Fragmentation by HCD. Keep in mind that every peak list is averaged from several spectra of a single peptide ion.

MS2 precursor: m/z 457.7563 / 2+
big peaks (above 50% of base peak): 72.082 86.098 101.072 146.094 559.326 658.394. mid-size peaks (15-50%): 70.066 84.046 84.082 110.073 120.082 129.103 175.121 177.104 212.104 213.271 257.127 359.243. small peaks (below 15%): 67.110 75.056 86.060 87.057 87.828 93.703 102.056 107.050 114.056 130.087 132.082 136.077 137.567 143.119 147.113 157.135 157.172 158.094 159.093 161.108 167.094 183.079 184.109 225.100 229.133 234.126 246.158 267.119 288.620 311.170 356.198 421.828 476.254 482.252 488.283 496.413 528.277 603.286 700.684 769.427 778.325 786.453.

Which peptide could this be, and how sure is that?
1) [Carbamidomethyl]-AQVAELAR	99%

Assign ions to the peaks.
175.121 is y1, 246.158 is y2, 359.243 is y3, 488.283 is y4, 559.326 is y5, 658.394 is y6, 786.453 is y7, 257.127 is b2, 356.198 is b3, 158.094 is y1-NH3, 769.427 is y7-NH3, 101.072 is a1, 229.133 is a2, 72.082 is immonium V, 84.046 is immonium E-H2O, 86.098 is immonium L/I, 102.056 is immonium E

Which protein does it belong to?
2-dehydro-3-deoxyphosphooctonate aldolase (kdsA, P0A715), residues 219 to 226.

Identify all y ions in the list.
y1, y2, y3, y4, y5, y6 and y7.